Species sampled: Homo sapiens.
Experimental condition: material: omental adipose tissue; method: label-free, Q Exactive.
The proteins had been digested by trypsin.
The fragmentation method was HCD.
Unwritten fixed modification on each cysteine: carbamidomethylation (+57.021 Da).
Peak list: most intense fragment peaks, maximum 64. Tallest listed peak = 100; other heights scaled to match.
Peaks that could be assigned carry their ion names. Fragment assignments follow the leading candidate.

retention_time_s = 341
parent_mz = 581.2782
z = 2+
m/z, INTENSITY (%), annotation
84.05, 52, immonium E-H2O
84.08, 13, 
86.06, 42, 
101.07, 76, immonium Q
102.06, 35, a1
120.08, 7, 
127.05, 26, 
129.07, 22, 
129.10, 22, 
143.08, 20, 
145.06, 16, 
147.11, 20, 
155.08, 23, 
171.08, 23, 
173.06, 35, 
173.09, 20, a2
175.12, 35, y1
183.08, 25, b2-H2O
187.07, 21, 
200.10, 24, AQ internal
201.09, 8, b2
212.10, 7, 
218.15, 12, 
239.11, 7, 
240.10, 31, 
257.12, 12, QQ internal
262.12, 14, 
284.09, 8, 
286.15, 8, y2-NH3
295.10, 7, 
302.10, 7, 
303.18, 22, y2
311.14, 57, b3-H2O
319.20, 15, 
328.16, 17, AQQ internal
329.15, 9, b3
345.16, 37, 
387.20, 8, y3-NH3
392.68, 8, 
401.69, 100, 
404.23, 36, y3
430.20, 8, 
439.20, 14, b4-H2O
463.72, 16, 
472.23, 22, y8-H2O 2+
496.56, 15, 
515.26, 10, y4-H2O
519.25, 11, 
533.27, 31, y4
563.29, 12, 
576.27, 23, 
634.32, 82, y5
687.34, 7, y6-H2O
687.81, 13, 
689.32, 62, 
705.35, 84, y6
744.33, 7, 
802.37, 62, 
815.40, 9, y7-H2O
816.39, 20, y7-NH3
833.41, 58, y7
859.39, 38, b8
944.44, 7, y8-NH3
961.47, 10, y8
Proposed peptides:
1. EAQQATETQR: 99%
Chemical formula: C45H76N16O20
Monoisotopic mass: 1160.5422 Da
From protein: CMRF35-like molecule 9 (CD300LG, Q6UXG3)
Organism: Homo sapiens